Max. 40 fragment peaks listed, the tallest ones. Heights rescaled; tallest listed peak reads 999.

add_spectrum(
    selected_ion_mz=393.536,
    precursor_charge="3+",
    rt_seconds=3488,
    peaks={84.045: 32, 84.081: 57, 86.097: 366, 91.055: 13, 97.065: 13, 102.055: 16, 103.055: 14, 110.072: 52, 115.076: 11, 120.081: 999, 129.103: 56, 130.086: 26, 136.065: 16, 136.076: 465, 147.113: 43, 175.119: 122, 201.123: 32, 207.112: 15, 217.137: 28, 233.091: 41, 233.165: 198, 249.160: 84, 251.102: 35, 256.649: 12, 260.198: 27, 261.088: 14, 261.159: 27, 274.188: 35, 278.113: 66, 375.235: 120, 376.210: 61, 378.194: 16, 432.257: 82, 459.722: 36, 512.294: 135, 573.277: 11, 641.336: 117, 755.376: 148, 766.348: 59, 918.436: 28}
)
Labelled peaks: 84.045 -> imm E-H2O; 86.097 -> imm L/I; 102.055 -> imm E; 110.072 -> imm H; 120.081 -> imm F; 136.076 -> imm Y; 175.119 -> y(1); 201.123 -> int(TV); 233.165 -> a(2); 256.649 -> y(4) 2+; 261.159 -> b(2); 274.188 -> y(2); 278.113 -> int(YN); 375.235 -> y(3); 378.194 -> y(6) 2+; 459.722 -> y(7) 2+; 512.294 -> y(4); 641.336 -> y(5); 755.376 -> y(6); 918.436 -> y(7)
Suggested sequence: FLYNEHTVR [very high, 99%]
PTMs: none
Share of listed intensity explained: 81%
Backbone bonds with an ion: 7 of 8
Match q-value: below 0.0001
Protein: Isoleucine--tRNA ligase, cytoplasmic (Iars1, Q8BU30)
Location: 678-686
Protein's organism: Mus musculus
Observed mass: 1177.586 Da

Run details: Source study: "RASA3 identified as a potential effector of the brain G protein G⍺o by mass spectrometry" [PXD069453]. The sample is from Mus musculus. Experimental condition: material: whole brain lysate immunoprecipitate; treatment: control IgG IP; extract: gel plug in-gel tryptic digest. Digestion: trypsin. The peptides were measured on Q Exactive Plus.